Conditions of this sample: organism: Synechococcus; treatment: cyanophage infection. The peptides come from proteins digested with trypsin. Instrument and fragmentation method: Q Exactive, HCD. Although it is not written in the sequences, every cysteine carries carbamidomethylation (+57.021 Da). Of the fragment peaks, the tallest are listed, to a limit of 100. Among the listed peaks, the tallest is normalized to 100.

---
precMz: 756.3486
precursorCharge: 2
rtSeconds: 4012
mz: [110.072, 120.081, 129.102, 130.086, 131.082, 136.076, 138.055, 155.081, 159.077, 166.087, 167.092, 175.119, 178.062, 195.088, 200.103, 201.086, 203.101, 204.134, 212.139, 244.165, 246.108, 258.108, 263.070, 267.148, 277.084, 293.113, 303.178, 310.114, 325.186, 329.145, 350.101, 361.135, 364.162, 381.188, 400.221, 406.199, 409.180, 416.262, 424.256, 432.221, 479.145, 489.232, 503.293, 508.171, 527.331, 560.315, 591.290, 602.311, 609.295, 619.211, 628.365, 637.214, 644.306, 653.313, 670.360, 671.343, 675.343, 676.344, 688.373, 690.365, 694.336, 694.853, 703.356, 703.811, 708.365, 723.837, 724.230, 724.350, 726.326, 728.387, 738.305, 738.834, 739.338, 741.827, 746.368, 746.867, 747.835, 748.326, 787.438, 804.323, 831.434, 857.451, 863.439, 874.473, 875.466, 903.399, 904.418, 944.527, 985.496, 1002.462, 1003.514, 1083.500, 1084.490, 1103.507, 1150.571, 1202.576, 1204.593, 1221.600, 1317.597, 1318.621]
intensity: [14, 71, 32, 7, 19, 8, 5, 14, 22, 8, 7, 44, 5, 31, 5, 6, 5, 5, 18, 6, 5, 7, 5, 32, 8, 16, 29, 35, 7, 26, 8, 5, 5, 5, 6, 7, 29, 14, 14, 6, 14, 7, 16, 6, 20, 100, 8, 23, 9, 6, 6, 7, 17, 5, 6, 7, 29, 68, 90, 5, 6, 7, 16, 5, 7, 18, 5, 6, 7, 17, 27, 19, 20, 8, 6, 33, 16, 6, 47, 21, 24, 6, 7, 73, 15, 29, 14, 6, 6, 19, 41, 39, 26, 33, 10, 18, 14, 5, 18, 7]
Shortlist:
  GHDVTVVCPDQER: 99%
Modifications: only the fixed ones
Molecular formula: C61H98N20O23S
Calculated monoisotopic mass: 1510.6834 Da
Mass error: -0.5 ppm
Share of listed intensity explained: 21%
Backbone bonds with an ion: 9 of 12
What each peak is: 175.12 (y1); 310.11 (b3); 1103.51 (y9); 195.09 (b2); 409.18 (b4); 903.40 (y7); 804.32 (y6); 1002.46 (y8); 1317.60 (y11); 1202.58 (y10); 644.31 (y5); 747.84 (p-NH3²⁺); 110.07 (imm(H)); 609.30 (b6); 591.29 (b6-H2O); 708.37 (b7); 167.09 (a2); 432.22 (y3); 690.37 (b7-H2O); 381.19 (a4)